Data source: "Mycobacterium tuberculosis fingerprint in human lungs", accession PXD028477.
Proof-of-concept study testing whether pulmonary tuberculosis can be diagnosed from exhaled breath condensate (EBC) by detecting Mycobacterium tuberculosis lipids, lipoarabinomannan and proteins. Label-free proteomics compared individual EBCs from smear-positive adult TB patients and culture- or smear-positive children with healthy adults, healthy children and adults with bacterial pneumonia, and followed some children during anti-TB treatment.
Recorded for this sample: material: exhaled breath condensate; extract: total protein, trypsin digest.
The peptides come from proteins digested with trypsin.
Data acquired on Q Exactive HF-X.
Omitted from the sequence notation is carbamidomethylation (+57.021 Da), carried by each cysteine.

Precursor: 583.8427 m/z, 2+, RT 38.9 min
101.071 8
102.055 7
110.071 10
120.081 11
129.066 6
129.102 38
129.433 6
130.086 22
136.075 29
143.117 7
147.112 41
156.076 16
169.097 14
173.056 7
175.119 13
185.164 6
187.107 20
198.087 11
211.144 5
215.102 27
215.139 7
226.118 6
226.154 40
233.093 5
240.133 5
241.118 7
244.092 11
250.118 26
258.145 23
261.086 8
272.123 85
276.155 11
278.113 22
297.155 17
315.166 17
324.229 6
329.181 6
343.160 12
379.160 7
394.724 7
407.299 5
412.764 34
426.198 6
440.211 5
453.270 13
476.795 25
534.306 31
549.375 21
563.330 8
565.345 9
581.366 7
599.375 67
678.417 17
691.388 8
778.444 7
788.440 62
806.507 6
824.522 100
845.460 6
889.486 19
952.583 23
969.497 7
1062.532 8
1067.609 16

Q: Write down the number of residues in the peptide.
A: Peptide length = 11 residues.

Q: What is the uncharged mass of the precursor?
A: M = (m/z − 1.00728) × 2 = 1165.671 Da.

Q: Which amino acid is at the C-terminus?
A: K, lysine.

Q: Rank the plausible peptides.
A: VDGAPKPLLEK
Certainty: 99%

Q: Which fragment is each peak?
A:
| m/z | ion |
|---|---|
| 147.11 | y1 +K |
| 276.16 | y2 +E |
| 599.38 | y5 +PLL |
| 824.52 | y7 +PK |
| 412.76 | y7^2+ |
| 952.58 | y9 +GA |
| 476.80 | y9^2+ |
| 1067.61 | y10 +D |
| 534.31 | y10^2+ |
| 215.10 | b2 +VD |
| 272.12 | b3 +G |
| 343.16 | b4 +A |
| 440.21 | b5 +P |
| 778.44 | b8 +KPL |
| 129.10 | y1-H2O |
| 130.09 | y1-NH3 |
| 258.15 | y2-H2O |
| 581.37 | y5-H2O |
| 806.51 | y7-H2O |
| 187.11 | a2 |
| 315.17 | a4 |
| 101.07 | internal-GA-CO |
| 129.07 | internal-GA |
| 169.10 | internal-AP |
| 173.06 | internal-DG |
| 211.14 | internal-PL |
| 226.12 | internal-GAP |
| 226.15 | internal-PK |
| 244.09 | internal-DGA |
| 324.23 | internal-PLL |
| 453.27 | internal-PLLE |
| 549.38 | internal-PKPLL |
| 678.42 | internal-PKPLLE |
| 102.06 | Imm-E |

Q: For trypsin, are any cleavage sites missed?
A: Zero.

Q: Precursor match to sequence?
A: The calculated value is m/z 583.8426, and the resulting error is +0.1 ppm.

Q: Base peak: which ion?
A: m/z 824.522 is labelled y7, which refers to the last 7 residues (PKPLLEK), charge 1+.